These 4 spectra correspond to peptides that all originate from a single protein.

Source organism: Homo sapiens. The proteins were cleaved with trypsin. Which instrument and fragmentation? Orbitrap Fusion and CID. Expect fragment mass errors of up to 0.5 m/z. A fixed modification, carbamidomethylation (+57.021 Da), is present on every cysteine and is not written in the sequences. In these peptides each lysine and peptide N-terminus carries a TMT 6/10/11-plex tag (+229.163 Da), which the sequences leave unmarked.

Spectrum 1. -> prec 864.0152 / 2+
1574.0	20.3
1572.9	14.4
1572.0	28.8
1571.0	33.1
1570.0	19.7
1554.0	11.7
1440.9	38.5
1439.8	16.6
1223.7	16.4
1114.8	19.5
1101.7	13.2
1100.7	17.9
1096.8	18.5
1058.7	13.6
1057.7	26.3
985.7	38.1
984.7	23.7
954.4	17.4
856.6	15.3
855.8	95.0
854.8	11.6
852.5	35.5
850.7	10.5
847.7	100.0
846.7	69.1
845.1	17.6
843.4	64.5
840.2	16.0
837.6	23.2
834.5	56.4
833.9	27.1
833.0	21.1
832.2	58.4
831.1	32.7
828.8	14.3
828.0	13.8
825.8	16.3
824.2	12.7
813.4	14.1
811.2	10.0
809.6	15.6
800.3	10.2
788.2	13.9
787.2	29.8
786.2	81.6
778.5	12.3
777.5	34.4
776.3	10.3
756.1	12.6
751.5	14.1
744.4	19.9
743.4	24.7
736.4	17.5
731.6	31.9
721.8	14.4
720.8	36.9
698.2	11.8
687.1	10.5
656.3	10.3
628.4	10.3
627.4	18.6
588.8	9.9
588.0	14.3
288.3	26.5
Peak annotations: 288.3 y2 +LR, 627.4 y5 +PLE, 984.7 y6 +K, 1440.9 y10, 743.4 b5, 1100.7 b6 +K, 1439.8 b9 +PLE, 720.8 y10(2+) or b9(2+), 1101.7 b6 isotope
Leading candidate: GNNVEKPLELR
Reliability: 0.95
Other contenders: nothing close

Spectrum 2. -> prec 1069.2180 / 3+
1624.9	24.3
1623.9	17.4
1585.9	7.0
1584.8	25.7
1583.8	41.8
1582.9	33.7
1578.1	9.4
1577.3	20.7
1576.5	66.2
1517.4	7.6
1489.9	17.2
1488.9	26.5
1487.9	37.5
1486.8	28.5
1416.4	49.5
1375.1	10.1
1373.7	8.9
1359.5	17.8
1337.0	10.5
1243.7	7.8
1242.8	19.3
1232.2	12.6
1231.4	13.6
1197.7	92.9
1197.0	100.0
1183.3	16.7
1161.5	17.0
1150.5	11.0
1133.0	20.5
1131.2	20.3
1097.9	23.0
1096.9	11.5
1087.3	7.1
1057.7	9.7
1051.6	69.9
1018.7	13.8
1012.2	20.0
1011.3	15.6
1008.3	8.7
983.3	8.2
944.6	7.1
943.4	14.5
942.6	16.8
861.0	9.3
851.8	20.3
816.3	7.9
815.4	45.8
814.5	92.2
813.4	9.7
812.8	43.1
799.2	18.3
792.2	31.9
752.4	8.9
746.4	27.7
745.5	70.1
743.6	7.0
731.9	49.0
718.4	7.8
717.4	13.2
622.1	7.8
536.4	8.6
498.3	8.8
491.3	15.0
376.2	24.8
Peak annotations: 376.2 y1 +K, 491.3 y2 +D, 717.4 y4 +PE, 814.5 y5 +P, 942.6 y7 +GA, 536.4 y8(2+) +E, 743.6 y11(2+) +WNN, 1582.9 y12 +P, 792.2 y12(2+), 1231.4 y20(2+), 745.5 b5, 1242.8 b10, 622.1 b10(2+), 1373.7 b11 +M, 1486.8 b12 +L, 1623.9 b13 +H, 812.8 b13(2+), 1011.3 b16(2+) +PWN, 1133.0 b18(2+) +NE, 1161.5 b19(2+) +G, 1197.0 b20(2+) +A, 718.4 y4 isotope, 746.4 b5 isotope, 815.4 y5 isotope, 1243.7 b10 isotope
Leading candidate: GFTPIPGTIEMLHPWNNEGAPPEDK
Reliability: 0.99
Other contenders: nothing close

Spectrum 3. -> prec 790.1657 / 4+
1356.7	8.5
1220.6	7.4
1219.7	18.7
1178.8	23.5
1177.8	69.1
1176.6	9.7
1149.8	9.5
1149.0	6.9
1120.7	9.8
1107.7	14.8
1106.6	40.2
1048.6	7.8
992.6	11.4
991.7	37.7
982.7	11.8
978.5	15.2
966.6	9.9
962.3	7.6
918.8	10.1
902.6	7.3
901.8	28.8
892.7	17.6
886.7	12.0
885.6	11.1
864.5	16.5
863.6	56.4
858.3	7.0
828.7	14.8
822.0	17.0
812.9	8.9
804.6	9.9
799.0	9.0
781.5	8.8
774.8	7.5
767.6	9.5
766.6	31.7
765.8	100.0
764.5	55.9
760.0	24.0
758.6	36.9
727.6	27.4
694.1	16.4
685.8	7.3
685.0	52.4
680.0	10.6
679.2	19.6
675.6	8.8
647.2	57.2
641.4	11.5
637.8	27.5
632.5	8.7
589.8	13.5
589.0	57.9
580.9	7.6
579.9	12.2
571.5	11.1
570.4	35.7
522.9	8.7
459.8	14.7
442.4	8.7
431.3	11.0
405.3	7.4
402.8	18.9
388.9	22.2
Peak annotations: 405.3 y3 +MVR, 764.5 y6 +PYV, 863.6 y7 +V, 978.5 y8 +D, 1106.6 y9 +Q, 1219.7 y10 +L, 1356.7 y11 +H, 822.0 y14(2+) +GTQ, 886.7 y15(2+) +E, 991.7 y17(2+) +PL, 1048.6 y18(2+) +N, 1120.7 y20(2+) +GS, 1149.0 y21(2+) +G, 1177.8 y22(2+) +G, 442.4 b2 +VI, 570.4 b3 +Q, 804.6 b5 +PH, 402.8 b5(2+), 431.3 b6(2+) +G, 459.8 b7(2+) +G, 1176.6 b10 +GSN, 589.0 b10(2+), 694.1 b12(2+) +PL, 758.6 b13(2+) +E, 901.8 b16(2+) +GTQ, 647.2 b17(3+) +H, 685.0 b18(3+) +L, 962.3 b25(3+), 982.7 y17-H2O(2+), 828.7 b15-H2O(2+), 892.7 b16-H2O(2+), 571.5 b3 isotope, 864.5 y7 isotope, 1107.7 y9 isotope, 1220.6 y10 isotope
Leading candidate: VIQPHGGGSNPLEGTQHLQDVPYVMVR
Reliability: 0.99
Other contenders: nothing close

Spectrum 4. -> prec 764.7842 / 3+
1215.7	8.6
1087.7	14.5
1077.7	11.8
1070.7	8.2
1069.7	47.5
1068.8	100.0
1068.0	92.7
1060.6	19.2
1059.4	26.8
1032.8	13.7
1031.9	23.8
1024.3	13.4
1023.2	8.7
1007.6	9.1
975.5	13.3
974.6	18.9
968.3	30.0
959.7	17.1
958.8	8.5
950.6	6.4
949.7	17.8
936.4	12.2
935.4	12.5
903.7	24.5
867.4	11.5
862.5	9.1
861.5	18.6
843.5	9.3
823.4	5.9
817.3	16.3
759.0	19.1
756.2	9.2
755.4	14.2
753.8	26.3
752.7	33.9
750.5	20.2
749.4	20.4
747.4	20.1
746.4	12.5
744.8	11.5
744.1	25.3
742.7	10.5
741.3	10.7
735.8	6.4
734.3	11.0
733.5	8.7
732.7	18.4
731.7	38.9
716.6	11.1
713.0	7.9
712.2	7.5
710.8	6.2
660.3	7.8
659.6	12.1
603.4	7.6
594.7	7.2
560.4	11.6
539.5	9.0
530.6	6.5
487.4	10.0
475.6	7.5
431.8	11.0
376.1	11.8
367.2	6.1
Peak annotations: 367.2 y2(2+) +KK, 949.7 y4 +SE, 475.6 y4(2+), 1077.7 y5 +Q, 539.5 y5(2+), 603.4 y6(2+) +Q, 660.3 y7(2+) +L, 903.7 y12(2+), 968.3 y13(2+) +E, 487.4 b2 +QE, 861.5 b6, 974.6 b7 +L, 1087.7 b8 +L, 1215.7 b9 +Q, 843.5 b6-H2O, 716.6 y8(2+) or y2-NH3, 759.0 p-H2O(3+), 950.6 y4 isotope, 975.5 b7 isotope
Leading candidate: QESTSVLLQQSEKK
Reliability: 0.99
Other contenders: nothing close

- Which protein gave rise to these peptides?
  Desmoglein-2 (DSG2, Q14126).

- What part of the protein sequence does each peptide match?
  GNNVEKPLELR (136-146), QESTSVLLQQSEKK (549-562), GFTPIPGTIEMLHPWNNEGAPPEDK (643-667), VIQPHGGGSNPLEGTQHLQDVPYVMVR (991-1017).

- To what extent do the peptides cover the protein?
  Coverage 7% (77/1118 residues).